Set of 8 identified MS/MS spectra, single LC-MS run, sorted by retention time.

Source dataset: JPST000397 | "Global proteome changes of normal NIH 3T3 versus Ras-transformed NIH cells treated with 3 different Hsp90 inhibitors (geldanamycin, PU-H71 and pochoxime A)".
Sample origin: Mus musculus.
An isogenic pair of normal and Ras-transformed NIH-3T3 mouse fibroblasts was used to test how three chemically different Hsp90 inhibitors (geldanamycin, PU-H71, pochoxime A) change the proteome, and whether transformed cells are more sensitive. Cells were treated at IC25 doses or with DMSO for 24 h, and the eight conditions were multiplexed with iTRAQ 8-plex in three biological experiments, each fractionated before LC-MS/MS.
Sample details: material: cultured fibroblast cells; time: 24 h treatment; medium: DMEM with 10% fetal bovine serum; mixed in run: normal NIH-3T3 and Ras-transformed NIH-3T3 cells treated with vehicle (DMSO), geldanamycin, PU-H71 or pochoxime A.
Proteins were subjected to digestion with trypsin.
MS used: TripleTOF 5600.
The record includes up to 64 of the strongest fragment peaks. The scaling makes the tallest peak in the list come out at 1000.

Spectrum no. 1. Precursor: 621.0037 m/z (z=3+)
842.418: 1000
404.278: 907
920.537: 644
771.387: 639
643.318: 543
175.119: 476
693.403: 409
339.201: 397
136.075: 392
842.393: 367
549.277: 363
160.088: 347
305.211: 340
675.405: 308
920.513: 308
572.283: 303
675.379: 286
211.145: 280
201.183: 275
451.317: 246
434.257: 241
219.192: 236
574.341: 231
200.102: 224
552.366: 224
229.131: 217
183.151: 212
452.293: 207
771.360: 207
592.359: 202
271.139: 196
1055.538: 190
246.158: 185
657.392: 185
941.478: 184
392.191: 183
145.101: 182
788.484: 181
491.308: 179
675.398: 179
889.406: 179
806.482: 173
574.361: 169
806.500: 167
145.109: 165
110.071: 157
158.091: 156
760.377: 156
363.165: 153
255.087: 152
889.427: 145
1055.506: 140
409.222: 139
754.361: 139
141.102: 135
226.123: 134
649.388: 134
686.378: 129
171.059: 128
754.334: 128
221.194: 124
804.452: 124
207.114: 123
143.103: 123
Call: [iTRAQ8plex]-VSTTLNVAQAYYAR - 0.99
Assigned peaks:
mz,ion
175.119,y1
246.158,y2
409.222,y3
572.283,y4
643.318,y5
771.387,y6
842.418,y7
941.478,y8
1055.538,y9
404.278,b1
491.308,b2
592.359,b3
693.403,b4
806.500,b5
920.537,b6
158.091,y1-NH3
229.131,y2-NH3
392.191,y3-NH3
754.361,y6-NH3
574.341,b3-H2O
675.398,b4-H2O
788.484,b5-H2O
200.102,int(AQ)
271.139,int(AQA)
363.165,int(QAY)
136.075,imm Y
305.211,intact tag

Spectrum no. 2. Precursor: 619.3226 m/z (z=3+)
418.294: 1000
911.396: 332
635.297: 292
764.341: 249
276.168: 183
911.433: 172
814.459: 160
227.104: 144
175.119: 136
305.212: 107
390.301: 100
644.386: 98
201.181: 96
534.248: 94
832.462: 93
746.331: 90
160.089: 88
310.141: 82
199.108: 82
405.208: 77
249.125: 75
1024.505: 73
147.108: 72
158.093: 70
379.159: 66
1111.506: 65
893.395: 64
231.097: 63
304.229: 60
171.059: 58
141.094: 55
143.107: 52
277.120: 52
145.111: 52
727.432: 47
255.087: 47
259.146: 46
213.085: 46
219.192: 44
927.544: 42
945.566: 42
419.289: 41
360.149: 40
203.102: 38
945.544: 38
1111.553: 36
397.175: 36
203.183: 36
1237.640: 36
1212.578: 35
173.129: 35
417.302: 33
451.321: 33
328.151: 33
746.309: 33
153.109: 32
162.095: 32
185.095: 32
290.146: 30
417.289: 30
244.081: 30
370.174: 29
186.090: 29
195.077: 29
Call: [iTRAQ8plex]-LPETSLFETEETR - 0.99
Assigned peaks:
mz,ion
175.119,y1
276.168,y2
405.208,y3
534.248,y4
635.297,y5
764.341,y6
911.396,y7
1024.505,y8
1111.506,y9
1212.578,y10
418.294,b1
644.386,b3
832.462,b5
945.566,b6
158.093,y1-NH3
746.331,y6-H2O
893.395,y7-H2O
727.432,b4-H2O
814.459,b5-H2O
927.544,b6-H2O
390.301,a1
199.108,int(PE-CO)
203.102,int(ET-CO)
213.085,int(ET-H2O)
227.104,int(PE)
231.097,int(ET)
249.125,int(FE-CO)
277.120,int(FE)
310.141,int(PET-H2O)
328.151,int(PET)
305.212,intact tag

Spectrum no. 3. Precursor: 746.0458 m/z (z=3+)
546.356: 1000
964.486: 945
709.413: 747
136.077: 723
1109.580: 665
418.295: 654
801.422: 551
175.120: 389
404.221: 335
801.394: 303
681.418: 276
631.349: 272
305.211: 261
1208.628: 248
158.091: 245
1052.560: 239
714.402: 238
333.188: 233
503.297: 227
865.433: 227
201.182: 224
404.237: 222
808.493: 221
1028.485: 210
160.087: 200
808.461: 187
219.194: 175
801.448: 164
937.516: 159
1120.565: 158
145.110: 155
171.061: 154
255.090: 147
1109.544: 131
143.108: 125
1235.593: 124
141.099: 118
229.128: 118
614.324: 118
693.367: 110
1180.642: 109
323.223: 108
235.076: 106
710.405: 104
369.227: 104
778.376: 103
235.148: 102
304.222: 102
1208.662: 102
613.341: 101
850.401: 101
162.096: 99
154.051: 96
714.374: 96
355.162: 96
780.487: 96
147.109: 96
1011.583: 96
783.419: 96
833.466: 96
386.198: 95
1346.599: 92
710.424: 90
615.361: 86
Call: [iTRAQ8plex]-LQYVEDGVYSM[Oxidation]QVASAR - 0.99
Assigned peaks:
mz,ion
175.120,y1
333.188,y3
404.221,y4
503.297,y5
631.349,y6
778.376,y7
865.433,y8
1028.485,y9
418.295,b1
546.356,b2
709.413,b3
808.493,b4
937.516,b5
1052.560,b6
1109.580,b7
1208.662,b8
158.091,y1-NH3
229.128,y2-NH3
613.341,y6-H2O
614.324,y6-NH3
801.422,y8-CH4SO
964.486,y9-CH4SO
1109.544,y10-H2O
681.418,a3
235.076,int(SM[Oxidation])
136.077,imm Y
305.211,intact tag

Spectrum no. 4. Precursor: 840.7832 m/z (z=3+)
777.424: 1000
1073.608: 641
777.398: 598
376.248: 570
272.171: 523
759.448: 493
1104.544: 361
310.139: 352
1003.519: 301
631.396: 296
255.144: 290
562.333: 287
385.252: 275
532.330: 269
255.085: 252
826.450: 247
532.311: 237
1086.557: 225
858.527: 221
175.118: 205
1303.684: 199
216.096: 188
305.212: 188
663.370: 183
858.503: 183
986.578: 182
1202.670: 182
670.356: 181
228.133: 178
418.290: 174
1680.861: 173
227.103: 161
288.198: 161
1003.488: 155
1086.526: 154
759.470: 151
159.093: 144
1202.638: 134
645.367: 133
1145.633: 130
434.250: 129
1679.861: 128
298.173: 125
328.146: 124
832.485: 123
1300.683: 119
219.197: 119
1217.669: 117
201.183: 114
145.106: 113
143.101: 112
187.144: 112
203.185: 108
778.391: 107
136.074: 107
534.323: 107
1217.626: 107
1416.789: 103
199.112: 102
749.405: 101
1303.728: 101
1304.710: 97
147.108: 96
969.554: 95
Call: [iTRAQ8plex]-AWTNPETLTESQVQVFLPR - 0.99
Assigned peaks:
mz,ion
175.118,y1
272.171,y2
385.252,y3
532.330,y4
631.396,y5
759.448,y6
858.527,y7
986.578,y8
1073.608,y9
1202.638,y10
1303.684,y11
1416.789,y12
376.248,b1
562.333,b2
663.370,b3
777.424,b4
1003.519,b6
1104.544,b7
1217.626,b8
255.144,y2-NH3
969.554,y8-NH3
645.367,b3-H2O
1086.557,b7-H2O
1300.683,b9-H2O
216.096,int(TN)
227.103,int(PE)
228.133,int(QV)
159.093,imm W
305.212,intact tag

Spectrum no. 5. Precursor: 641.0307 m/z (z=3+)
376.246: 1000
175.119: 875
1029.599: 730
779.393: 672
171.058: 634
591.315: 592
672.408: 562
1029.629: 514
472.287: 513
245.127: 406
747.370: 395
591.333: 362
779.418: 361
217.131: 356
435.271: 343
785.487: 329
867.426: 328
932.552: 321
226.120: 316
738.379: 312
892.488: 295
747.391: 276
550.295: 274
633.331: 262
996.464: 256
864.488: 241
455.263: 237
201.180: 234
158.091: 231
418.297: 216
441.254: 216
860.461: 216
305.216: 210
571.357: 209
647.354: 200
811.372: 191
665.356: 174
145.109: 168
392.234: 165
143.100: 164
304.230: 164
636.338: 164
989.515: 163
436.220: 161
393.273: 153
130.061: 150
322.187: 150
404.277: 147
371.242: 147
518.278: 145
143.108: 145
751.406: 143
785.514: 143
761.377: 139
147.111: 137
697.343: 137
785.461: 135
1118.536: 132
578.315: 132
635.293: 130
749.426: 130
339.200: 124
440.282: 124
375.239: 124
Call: [iTRAQ8plex]-SWSNIPFITVPLSR - 0.99
Assigned peaks:
mz,ion
175.119,y1
375.239,y3
472.287,y4
571.357,y5
672.408,y6
785.487,y7
932.552,y8
1029.599,y9
578.315,b2
665.356,b3
779.393,b4
892.488,b5
158.091,y1-NH3
245.127,y2-NH3
455.263,y4-NH3
647.354,b3-H2O
761.377,b4-H2O
751.406,a4
864.488,a5

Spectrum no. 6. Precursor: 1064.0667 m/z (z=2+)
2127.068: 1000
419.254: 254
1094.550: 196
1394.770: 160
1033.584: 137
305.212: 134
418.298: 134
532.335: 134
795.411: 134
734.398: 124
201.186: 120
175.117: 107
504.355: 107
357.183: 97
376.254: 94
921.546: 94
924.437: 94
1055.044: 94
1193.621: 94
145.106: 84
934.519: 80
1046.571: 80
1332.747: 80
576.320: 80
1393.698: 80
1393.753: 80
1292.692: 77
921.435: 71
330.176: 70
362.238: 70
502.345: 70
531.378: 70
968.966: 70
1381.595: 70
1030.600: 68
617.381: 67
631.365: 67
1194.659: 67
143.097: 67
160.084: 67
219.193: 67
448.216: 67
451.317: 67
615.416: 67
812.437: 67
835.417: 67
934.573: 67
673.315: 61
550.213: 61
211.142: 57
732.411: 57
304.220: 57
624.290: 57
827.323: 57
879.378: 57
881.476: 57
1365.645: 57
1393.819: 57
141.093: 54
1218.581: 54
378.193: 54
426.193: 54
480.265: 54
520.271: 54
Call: [iTRAQ8plex]-NLSDTVVGLESFIGSER - 0.99
Assigned peaks:
mz,ion
175.117,y1
448.216,y4
795.411,y7
924.437,y8
1094.550,y10
1193.621,y11
1292.692,y12
1393.753,y13
419.254,b1
532.335,b2
734.398,b4
934.519,b6
1033.584,b7
1332.747,b10
1055.044,precursor-H2O^2
305.212,intact tag

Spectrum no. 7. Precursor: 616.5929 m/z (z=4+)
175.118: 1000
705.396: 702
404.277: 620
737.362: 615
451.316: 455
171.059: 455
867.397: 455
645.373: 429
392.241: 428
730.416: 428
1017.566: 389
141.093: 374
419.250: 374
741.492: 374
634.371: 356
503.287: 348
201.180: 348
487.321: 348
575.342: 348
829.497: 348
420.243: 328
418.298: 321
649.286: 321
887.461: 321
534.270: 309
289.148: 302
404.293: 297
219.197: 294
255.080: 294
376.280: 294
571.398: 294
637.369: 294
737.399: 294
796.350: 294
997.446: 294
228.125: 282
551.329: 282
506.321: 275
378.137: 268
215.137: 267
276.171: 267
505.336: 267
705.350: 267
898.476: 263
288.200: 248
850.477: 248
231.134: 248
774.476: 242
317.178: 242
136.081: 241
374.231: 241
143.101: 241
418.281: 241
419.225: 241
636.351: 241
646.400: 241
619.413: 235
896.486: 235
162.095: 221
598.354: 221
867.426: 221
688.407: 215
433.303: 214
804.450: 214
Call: [iTRAQ8plex]-DLTAVSNNAGVDNFGLGLLLR - 0.90
Assigned peaks:
mz,ion
175.118,y1
288.200,y2
571.398,y5
741.492,y7
637.369,y12^2
420.243,b1
634.371,b3
705.396,b4
392.241,a1
505.336,a2

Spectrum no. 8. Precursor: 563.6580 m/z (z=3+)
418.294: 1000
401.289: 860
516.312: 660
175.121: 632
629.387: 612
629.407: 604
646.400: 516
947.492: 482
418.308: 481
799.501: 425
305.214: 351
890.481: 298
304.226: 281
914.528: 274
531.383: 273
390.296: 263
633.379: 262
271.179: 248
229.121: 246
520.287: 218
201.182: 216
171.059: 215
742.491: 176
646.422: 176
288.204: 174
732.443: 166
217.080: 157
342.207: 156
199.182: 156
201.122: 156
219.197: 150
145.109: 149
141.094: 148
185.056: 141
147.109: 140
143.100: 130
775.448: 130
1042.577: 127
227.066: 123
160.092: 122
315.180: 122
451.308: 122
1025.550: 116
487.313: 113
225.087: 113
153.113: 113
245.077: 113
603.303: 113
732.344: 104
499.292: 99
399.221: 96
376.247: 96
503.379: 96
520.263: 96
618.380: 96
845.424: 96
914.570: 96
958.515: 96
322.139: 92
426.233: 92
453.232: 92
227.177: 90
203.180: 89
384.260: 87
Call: [iTRAQ8plex]-ILDEDGLLDLIR - 0.99
Assigned peaks:
mz,ion
175.121,y1
288.204,y2
401.289,y3
516.312,y4
629.407,y5
742.491,y6
799.501,y7
914.528,y8
418.294,b1
531.383,b2
646.400,b3
775.448,b4
890.481,b5
947.492,b6
271.179,y2-NH3
384.260,y3-NH3
499.292,y4-NH3
1025.550,y9-H2O
1042.577,b7-H2O
390.296,a1
503.379,a2
199.182,int(LL-CO)
217.080,int(DE-CO)
227.066,int(DE-H2O)
227.177,int(LL)
245.077,int(DE)
399.221,int(DGLL)
305.214,intact tag